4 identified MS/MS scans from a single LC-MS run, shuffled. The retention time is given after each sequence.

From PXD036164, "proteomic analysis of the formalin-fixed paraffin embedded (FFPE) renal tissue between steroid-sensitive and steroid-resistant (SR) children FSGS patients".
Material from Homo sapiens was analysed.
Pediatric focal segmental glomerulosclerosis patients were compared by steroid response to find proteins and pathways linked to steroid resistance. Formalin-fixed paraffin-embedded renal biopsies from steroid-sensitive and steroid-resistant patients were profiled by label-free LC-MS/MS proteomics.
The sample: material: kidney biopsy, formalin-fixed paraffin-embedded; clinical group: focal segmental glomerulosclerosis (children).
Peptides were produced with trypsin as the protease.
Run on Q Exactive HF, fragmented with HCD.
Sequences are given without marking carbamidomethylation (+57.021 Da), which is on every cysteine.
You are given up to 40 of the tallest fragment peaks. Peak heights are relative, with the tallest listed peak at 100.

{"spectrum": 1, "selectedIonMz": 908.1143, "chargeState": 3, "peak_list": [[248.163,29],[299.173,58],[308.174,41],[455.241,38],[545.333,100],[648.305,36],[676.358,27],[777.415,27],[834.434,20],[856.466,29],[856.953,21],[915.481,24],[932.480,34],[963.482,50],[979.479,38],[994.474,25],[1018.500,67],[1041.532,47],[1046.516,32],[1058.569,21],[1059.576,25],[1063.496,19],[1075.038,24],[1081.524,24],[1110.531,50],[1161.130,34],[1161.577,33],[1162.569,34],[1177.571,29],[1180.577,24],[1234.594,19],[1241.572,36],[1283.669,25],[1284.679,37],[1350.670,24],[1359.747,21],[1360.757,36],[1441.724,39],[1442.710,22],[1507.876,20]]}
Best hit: GLQVVEHACSVTSLMM(+15.99)GETMPSITK (high); alternatively GLQVVEHACSVTSLMMGETM(+15.99)PSITK (very low)
The doubt is over which residue is modified.
Peak annotations (first sequence): 545.333 [y5], 299.173 [b3], 963.482 [y9], 1110.531 [y10], 1241.572 [y11], 1162.569 [b11-H2O], 1046.516 [y10-CH4SO], 1177.571 [y11-CH4SO], 248.163 [y2], 777.415 [y7], 676.358 [y6], 994.474 [b9], 1180.577 [b11], 1081.524 [b10], 1350.670 [b13-H2O], 834.434 [b8], 1063.496 [b10-H2O]
Eluted at 49.0 min

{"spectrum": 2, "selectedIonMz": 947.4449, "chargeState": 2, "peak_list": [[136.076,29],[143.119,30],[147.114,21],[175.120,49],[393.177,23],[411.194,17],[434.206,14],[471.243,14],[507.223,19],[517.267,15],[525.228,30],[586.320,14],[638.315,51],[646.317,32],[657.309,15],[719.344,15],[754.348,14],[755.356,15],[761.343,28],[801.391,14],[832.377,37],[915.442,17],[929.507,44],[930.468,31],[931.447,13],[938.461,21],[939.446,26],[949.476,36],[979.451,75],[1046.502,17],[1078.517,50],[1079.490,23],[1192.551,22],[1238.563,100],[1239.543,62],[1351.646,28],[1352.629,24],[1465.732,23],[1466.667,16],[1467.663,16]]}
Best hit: EPTTNICVFADEQVDR (very high)
Peak annotations: 1238.563 [y10], 979.451 [y8], 638.315 [b6-H2O], 1078.517 [y9], 175.120 [y1], 832.377 [y7], 646.317 [y5], 525.228 [b5-H2O], 1351.646 [y11], 761.343 [y6], 915.442 [b8], 411.194 [b4-H2O], 517.267 [y4]
Eluted at 32.9 min

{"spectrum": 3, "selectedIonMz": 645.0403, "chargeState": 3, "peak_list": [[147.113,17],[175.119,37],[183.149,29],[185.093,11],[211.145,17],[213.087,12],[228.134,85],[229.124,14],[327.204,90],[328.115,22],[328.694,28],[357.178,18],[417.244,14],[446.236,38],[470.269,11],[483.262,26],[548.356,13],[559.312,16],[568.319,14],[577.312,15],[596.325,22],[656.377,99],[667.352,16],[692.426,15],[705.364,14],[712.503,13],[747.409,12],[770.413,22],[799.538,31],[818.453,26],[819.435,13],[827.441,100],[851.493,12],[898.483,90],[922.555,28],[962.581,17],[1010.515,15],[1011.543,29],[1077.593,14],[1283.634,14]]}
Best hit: INVLPLGSGAIAGNPLGVDR (very high)
Peak annotations: 827.441 [y8], 656.377 [y6], 327.204 [b3], 898.483 [y9], 228.134 [b2], 446.236 [y4], 175.119 [y1], 1011.543 [y10], 183.149 [int LP-CO], 328.694 [y6^2], 770.413 [y7], 211.145 [int LP], 559.312 [y5], 747.409 [y16^2], 851.493 [b9]
Eluted at 60.6 min

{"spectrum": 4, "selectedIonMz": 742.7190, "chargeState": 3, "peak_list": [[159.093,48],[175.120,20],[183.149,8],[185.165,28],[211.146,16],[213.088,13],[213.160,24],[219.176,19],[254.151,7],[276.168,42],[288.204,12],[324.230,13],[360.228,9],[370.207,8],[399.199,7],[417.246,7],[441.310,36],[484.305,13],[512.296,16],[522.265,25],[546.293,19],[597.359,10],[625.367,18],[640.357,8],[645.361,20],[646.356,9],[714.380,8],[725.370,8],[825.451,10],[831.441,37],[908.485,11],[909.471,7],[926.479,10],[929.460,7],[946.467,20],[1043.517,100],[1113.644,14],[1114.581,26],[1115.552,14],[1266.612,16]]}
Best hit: LVEGLQGQTWAPDWVEELR (very high)
Peak annotations: 1043.517 [y8], 159.093 [immonium W], 831.441 [y6], 185.165 [a2], 522.265 [y8^2], 213.160 [b2], 946.467 [y7], 175.120 [y1], 645.361 [y5], 546.293 [y4], 213.088 [int PD], 288.204 [y2], 908.485 [b9-H2O], 825.451 [b8], 417.246 [y3], 909.471 [b9-NH3]
Eluted at 66.0 min